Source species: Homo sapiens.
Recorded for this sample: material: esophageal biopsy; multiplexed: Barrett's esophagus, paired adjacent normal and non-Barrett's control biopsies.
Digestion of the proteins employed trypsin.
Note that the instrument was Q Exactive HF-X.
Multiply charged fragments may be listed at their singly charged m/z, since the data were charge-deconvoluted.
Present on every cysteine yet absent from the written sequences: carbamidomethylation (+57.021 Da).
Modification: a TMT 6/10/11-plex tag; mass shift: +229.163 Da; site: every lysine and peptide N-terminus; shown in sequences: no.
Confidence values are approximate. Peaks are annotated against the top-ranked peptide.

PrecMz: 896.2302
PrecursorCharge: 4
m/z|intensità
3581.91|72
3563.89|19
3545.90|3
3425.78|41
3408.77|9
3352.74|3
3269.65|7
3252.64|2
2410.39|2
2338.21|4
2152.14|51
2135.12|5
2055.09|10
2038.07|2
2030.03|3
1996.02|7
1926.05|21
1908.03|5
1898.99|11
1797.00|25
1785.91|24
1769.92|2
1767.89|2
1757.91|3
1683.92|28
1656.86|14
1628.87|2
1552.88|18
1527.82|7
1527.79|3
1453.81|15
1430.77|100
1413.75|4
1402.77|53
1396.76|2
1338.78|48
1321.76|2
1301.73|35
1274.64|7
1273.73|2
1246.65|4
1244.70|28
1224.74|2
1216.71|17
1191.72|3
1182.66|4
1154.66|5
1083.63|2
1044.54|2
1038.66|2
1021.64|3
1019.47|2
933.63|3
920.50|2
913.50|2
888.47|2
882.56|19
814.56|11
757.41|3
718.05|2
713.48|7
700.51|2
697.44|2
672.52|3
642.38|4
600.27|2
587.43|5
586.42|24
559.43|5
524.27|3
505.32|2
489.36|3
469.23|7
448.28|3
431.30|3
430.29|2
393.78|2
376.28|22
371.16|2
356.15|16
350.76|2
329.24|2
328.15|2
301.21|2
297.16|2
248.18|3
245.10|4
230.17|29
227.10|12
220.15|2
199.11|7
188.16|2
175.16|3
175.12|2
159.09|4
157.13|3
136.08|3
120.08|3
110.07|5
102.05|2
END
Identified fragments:
Imm-E: 102.05
Imm-F: 120.08
Imm-W: 159.09
EP-CO internal: 199.11
EP internal: 227.10
intact tag: 230.17
PAQ internal: 297.16
b2++: 350.76
EPE internal: 356.15
y1: 376.28
PEEL internal: 469.23
y2: 489.36
a1: 559.43
y3: 586.42
b1: 587.43
PEELM internal: 600.27
a2: 672.52
y4-NH3: 697.44
b2: 700.51
y16+++: 718.05
b3: 814.56
y6: 882.56
y7-NH3: 1021.64
y7: 1038.66
a7: 1216.71
y8: 1224.74
b7: 1244.70
a8: 1273.73
b8: 1301.73
y9-NH3: 1321.76
y9: 1338.78
a9: 1402.77
b9-NH3: 1413.75
b9: 1430.77
y10: 1453.81
b10: 1527.82
y11: 1552.88
a11: 1628.87
b11: 1656.86
y12: 1683.92
a12: 1757.91
b12-H2O: 1767.89
b12: 1785.91
y13: 1797.00
b13: 1898.99
y14-H2O: 1908.03
y14: 1926.05
b14: 2030.03
y15-NH3: 2038.07
y15: 2055.09
y16-NH3: 2135.12
y16: 2152.14
y18: 2338.21
precursor: 3581.91
Interpretation: KLNFN[Ammonia-loss]GEGEPEELMVDNWRPAQPLK [70%]; else something else [30%]
Precursor neutral mass: 3580.892 Da